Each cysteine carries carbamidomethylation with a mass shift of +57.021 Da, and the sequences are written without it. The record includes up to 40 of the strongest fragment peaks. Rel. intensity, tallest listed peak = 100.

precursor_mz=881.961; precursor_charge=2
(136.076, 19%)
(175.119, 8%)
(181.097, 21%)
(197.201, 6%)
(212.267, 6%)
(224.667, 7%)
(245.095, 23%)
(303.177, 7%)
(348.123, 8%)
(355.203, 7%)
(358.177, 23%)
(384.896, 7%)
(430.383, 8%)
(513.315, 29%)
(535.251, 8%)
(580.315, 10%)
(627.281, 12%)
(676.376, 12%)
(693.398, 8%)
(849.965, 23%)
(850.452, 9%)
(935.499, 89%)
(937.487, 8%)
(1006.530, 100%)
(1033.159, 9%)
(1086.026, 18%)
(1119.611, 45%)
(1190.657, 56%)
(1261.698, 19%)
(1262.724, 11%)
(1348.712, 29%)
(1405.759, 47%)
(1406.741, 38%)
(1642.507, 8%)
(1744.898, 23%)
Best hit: M(ox)PLGSAALAGTTYPIQR - firm
Calculated mass: 1761.9084 Da
Cleavages seen: 12 of 16
Source protein: Argininosuccinate lyase (argH, P50987)
Observed mass: 1761.907 Da
Fragment assignments:
Imm-Y: 136.08
y1+: 175.12
b2-CH4SO+: 181.10
b2+: 245.10
y2+: 303.18
b3+: 358.18
y4+: 513.32
y5+: 676.38
b8-CH4SO+: 693.40
p-CH4SO++: 849.97
y8+: 935.50
y9+: 1006.53
y10+: 1119.61
y11+: 1190.66
y12+: 1261.70
y13+: 1348.71
y14+: 1405.76

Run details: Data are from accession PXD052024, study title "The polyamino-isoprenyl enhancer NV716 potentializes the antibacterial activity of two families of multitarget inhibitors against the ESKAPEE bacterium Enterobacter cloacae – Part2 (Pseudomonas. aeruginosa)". The sample is from Pseudomonas aeruginosa BWHPSA046. Sample details: strain: PAO1; material: total cell lysate; extract: streptavidin enrichment of desthiobiotin-clicked proteins. The digestion used trypsin. MS/MS acquired on Q Exactive Plus. The peak lists were processed by MaxQuant, which moves fragments of known charge to their 1+ m/z.